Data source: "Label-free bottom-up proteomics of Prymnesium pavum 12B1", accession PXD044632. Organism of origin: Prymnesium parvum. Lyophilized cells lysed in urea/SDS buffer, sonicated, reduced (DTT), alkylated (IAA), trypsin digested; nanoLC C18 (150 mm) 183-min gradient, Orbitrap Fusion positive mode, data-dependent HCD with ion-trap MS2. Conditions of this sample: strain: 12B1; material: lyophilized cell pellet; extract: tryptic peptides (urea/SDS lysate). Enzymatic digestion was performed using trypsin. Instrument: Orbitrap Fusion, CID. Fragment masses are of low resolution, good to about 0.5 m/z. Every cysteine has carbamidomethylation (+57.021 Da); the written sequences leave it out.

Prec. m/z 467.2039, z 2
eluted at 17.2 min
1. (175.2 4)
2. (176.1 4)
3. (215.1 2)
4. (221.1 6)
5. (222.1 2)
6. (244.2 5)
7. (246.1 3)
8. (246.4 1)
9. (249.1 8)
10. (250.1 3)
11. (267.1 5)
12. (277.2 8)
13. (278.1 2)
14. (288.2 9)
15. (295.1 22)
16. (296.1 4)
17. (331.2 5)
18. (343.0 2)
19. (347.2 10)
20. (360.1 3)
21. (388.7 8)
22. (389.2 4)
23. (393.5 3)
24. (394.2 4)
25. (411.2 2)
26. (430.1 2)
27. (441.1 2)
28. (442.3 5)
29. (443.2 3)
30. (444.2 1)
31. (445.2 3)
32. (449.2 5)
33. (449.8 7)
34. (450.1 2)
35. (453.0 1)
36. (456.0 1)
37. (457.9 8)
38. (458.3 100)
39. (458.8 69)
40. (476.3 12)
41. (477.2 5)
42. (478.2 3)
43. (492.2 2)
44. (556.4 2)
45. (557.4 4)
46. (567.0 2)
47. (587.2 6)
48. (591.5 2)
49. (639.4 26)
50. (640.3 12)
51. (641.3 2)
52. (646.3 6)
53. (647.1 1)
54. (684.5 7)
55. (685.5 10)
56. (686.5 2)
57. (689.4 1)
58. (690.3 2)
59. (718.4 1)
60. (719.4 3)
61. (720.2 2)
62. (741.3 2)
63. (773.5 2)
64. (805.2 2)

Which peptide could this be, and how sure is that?
* (fo)-EHYETAR (highly likely, 85%)
* something else (less likely, 15%)

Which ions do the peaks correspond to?
175.2 (y1 +R) | 246.1 (y2 +A) | 347.2 (y3 +T) | 476.3 (y4 +E) | 639.4 (y5 +Y) | 388.7 (y6++ +H) | 295.1 (b2 +(fo)-EH) | 587.2 (b4 +YE) | 277.2 (b2-H2O) | 267.1 (a2) | 477.2 (y4 iso1) | 640.3 (y5 iso1)

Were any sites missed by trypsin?
It has none.

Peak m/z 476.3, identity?
mz=476.3; ion=y4; description=the last 4 residues (ETAR), charge 1+

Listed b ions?
b2 and b4.